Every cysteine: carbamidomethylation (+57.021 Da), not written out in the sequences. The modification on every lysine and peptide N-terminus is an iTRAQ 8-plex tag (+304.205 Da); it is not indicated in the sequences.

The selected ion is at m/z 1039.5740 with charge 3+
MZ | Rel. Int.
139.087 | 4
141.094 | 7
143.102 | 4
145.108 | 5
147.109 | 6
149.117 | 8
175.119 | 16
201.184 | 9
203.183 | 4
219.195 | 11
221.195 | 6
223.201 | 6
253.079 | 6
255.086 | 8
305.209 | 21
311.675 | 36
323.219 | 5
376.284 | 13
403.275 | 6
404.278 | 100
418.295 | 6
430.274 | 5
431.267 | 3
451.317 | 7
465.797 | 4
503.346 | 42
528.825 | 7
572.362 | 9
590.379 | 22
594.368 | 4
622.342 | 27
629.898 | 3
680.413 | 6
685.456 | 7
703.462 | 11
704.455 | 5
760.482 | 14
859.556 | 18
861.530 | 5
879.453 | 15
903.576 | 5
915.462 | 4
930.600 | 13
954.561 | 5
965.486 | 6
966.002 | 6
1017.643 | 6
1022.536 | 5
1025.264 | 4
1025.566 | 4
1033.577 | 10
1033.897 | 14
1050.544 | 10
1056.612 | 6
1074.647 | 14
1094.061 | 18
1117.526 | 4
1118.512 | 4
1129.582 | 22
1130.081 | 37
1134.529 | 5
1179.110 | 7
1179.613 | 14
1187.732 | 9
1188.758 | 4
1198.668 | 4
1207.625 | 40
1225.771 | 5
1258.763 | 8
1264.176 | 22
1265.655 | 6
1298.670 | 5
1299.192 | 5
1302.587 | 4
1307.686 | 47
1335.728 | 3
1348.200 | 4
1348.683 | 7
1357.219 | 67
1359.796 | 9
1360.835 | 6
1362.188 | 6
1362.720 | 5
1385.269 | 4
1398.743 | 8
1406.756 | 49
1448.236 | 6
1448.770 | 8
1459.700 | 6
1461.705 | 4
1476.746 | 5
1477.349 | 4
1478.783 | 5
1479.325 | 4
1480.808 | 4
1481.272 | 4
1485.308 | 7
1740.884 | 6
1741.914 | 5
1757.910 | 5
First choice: VVSLGVASGIATPALSAALSYFDQYRR (prob. 99%)
PTMs: only the fixed ones | Elemental formula: C134[13C]7H226N37[15N]O41 | Precursor error: +0.9 ppm | Matched intensity: 67% | Bonds covered: 16 of 26 | Protein: 6-phosphogluconate dehydrogenase, decarboxylating (PTTT1_LOCUS53781, A0A8J9TGI3) | Organism: Phaeodactylum tricornutum | Measured neutral mass: 3115.700 Da
Annotated peaks:
  175.119 y1
  622.342 y4
  311.675 y4^2+
  1134.529 y8
  1476.746 y12
  1757.910 y15
  879.453 y15^2+
  965.486 y17^2+
  1050.544 y19^2+
  1094.061 y20^2+
  1129.582 y21^2+
  1179.110 y22^2+
  1207.625 y23^2+
  1264.176 y24^2+
  1307.686 y25^2+
  1357.219 y26^2+
  404.278 b1
  503.346 b2
  590.379 b3
  703.462 b4
  760.482 b5
  859.556 b6
  930.600 b7
  1017.643 b8
  1074.647 b9
  1187.732 b10
  1258.763 b11
  1359.796 b12
  1117.526 y8-NH3
  1459.700 y12-NH3
  1740.884 y15-NH3
  1298.670 y25-H2O^2+
  1299.192 y25-NH3^2+
  1348.200 y26-H2O^2+
  1348.683 y26-NH3^2+
  572.362 b3-H2O
  685.456 b4-H2O
  376.284 a1
  1033.577 prec-H2O^3+
  1033.897 prec-NH3^3+
  1130.081 y21^2+ 13C
  1179.613 y22^2+ 13C

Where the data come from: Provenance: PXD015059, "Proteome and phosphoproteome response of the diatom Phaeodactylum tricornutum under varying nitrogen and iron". The sample comes from Phaeodactylum tricornutum. Sample details: material: cells. Proteins were proteolysed with trypsin. Spectrometer: LTQ Orbitrap Velos.